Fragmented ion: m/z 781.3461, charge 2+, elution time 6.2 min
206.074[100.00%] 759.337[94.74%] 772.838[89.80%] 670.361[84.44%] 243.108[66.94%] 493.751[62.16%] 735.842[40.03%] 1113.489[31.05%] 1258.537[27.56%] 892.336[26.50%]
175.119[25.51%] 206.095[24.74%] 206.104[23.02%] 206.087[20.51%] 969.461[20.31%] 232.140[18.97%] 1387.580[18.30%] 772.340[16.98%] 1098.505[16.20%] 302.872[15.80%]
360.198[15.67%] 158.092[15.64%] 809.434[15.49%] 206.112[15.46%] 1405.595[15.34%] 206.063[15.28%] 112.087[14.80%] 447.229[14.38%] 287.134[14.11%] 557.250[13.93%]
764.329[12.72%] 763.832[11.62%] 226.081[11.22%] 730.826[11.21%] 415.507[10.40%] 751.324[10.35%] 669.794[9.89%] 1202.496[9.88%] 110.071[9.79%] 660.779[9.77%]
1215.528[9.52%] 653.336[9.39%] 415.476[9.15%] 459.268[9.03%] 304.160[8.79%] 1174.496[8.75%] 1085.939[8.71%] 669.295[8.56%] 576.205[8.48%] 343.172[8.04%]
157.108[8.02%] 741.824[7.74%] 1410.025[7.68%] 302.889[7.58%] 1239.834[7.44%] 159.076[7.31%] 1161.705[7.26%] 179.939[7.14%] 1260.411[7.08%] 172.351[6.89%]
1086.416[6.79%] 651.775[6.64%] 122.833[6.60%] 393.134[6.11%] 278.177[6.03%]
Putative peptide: TGQC(cam)EC(cam)RPNVQGR
Reliability: very likely
Not ruled out: -
Modifications: carbamidomethylation on C4 and carbamidomethylation on C6
Mass error: -7.0 ppm
Share of listed intensity explained: 44%
Backbone bonds with an ion: 9 of 12
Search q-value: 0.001
Species: Mus musculus
Precursor neutral mass: 1560.678 Da
Marked peaks: [(772.838, "parent-NH3++"), (670.361, "y(6)"), (493.751, "y(8)++"), (1258.537, "y(10)-NH3"), (892.336, "b(7)"), (175.119, "y(1)"), (969.461, "y(8)-NH3"), (232.140, "y(2)"), (1387.580, "b(12)"), (772.340, "parent-H2O++"), (1098.505, "y(9)-NH3"), (360.198, "y(3)"), (158.092, "y(1)-NH3"), (809.434, "y(7)-NH3"), (112.087, "imm. R-NH3"), (287.134, "b(3)"), (730.826, "y(12)++"), (1202.496, "b(10)"), (653.336, "y(6)-NH3"), (459.268, "y(4)"), (576.205, "b(5)"), (343.172, "y(3)-NH3"), (157.108, "y(1)-H2O"), (159.076, "b(2)"), (1086.416, "b(9)-NH3")]

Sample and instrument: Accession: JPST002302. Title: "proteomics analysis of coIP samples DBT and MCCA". Sample organism: Mus musculus. The digesting enzyme was trypsin. Instrument: Q Exactive; fragmentation: HCD.